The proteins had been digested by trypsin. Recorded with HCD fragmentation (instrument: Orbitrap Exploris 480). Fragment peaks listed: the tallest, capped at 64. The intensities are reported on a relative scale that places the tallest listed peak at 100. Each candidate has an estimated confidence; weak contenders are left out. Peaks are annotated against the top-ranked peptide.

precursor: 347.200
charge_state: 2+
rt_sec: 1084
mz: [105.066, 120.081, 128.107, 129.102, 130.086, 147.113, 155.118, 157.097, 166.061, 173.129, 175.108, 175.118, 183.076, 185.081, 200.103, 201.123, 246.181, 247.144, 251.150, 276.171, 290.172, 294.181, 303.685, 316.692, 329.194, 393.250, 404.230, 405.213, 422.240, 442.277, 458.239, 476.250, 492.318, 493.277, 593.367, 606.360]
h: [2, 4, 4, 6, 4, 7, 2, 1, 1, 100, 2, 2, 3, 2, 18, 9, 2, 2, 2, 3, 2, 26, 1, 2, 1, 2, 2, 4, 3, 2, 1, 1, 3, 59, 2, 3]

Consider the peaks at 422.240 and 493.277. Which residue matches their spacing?
The spacing of 71.037 matches alanine (A), whose residue mass is 71.037.

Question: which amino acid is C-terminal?
Lysine (K)

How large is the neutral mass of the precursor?
Applying (m/z − 1.00728) × 2 yields 692.385 Da.

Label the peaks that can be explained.
- 147.113: y1 +K
- 294.181: y2 +F
- 422.240: y4 +GA
- 493.277: y5 +A
- 247.144: y5 2+
- 606.360: y6 +L
- 303.685: y6 2+
- 201.123: b2 +SL
- 129.102: y1-H2O
- 130.086: y1-NH3
- 276.171: y2-H2O
- 404.230: y4-H2O
- 405.213: y4-NH3
- 476.250: y5-NH3
- 173.129: a2
- 200.103: internal AGA
- 120.081: immonium F

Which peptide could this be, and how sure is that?
SLAGAFK, probability 95%

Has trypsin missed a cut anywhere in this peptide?
There are none.

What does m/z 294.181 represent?
It is y2 at m/z 294.181: the last 2 residues (FK), charge 1+.

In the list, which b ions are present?
b2.

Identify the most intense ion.
What appears at m/z 173.129 is a2, namely the first 2 residues (SL), charge 1+, minus CO.